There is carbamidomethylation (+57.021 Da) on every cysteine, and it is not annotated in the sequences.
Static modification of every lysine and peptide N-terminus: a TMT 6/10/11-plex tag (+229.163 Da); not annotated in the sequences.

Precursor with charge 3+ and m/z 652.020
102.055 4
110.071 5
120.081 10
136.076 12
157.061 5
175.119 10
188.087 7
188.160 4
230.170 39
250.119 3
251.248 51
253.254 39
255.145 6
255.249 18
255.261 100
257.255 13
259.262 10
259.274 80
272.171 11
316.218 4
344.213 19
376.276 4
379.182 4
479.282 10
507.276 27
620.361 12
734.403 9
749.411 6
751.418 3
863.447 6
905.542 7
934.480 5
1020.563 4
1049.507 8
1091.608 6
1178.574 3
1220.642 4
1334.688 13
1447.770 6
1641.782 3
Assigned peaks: 175.119 -> y1, 272.171 -> y2, 905.542 -> y5, 1020.563 -> y6, 1091.608 -> y7, 1220.642 -> y8, 1334.688 -> y9, 1447.770 -> y10, 344.213 -> b1, 507.276 -> b2, 620.361 -> b3, 734.403 -> b4, 863.447 -> b5, 934.480 -> b6, 1049.507 -> b7, 255.145 -> y2-NH3, 1178.574 -> b8-H2O, 316.218 -> a1, 479.282 -> a2, 102.055 -> imm. E, 120.081 -> imm. F, 136.076 -> imm. Y, 230.170 -> tag ion
Sequence: NYINEADFEKPR
Confidence: 99%
Matched intensity: 40%
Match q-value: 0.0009
From protein: Alpha/beta hydrolase fold-3 domain-containing protein (MGAL_10B028443, A0A8B6FEK5)
Location: 323-334
Observed mass: 1953.038 Da
Order not shown by the fragments: F8-K10

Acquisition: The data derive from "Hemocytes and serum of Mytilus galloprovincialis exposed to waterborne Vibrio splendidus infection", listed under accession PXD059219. The sample was prepared from Mytilus galloprovincialis. The sample: run type: fraction series; material: hemocytes; tmt mix: 5 control and 5 Vibrio splendidus infected pools; fraction: high pH fraction 4. The protein sample was treated with trypsin for digestion. Data acquired on LTQ Orbitrap Elite.